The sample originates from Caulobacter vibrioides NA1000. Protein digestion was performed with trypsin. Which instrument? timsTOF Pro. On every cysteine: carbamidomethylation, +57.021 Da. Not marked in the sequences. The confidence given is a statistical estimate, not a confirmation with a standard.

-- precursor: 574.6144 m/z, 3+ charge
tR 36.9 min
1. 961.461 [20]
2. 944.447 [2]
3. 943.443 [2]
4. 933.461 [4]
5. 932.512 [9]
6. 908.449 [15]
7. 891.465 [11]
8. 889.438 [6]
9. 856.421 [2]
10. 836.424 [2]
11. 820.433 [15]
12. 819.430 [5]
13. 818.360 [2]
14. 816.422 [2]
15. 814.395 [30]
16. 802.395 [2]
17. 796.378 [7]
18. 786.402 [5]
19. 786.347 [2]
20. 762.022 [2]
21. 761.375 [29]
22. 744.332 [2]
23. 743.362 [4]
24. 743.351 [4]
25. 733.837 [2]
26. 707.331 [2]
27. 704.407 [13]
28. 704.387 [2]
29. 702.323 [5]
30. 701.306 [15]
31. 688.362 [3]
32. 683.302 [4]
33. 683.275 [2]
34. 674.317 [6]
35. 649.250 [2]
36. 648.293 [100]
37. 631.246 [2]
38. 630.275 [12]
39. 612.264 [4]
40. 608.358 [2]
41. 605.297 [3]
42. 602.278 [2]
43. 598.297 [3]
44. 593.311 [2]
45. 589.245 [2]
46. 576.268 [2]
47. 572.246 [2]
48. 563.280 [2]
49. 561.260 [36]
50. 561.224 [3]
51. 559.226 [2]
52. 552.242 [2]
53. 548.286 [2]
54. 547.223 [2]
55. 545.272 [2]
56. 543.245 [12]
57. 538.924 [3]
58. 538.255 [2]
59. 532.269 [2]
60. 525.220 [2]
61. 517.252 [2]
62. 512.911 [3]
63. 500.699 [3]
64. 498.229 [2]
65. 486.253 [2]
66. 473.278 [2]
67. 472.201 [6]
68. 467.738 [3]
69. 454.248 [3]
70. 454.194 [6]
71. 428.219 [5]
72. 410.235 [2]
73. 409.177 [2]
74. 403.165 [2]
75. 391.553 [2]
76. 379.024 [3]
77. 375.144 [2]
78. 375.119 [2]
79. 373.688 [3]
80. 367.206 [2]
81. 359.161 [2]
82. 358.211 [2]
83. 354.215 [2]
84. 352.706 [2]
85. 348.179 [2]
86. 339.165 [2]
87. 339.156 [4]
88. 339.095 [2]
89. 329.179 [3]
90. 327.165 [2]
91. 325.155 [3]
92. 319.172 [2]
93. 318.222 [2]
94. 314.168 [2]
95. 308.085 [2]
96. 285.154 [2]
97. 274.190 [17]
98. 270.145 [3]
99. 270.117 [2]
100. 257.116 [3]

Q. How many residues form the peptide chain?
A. The peptide has 17 residues.

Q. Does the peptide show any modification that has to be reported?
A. Yes (deamidation on N13).

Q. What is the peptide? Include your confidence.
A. APTSADSALFLSN[Deamidated]GDVR
Assignment confidence: strong, 95%

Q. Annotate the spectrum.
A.
m/z 270.145: b3
m/z 274.190: y2
m/z 339.165: b4-H2O
m/z 428.219: b5
m/z 472.201: int(PTSAD)
m/z 525.220: b6-H2O
m/z 543.245: b6
m/z 561.260: y5
m/z 602.278: a7
m/z 612.264: b7-H2O
m/z 630.275: b7
m/z 648.293: y6
m/z 683.302: b8-H2O
m/z 701.306: b8
m/z 743.362: y7-H2O
m/z 761.375: y7
m/z 786.402: a9
m/z 796.378: b9-H2O
m/z 814.395: b9
m/z 908.449: y8
m/z 943.443: b10-H2O
m/z 961.461: b10

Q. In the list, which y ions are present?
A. y2, y5, y6, y7 and y8.

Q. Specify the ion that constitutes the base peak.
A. The peak at m/z 648.293 is y6: the last 6 residues (SNGDVR), charge 1+.

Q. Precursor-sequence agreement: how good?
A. Calculated m/z 574.6162 implies an error of -3.1 ppm.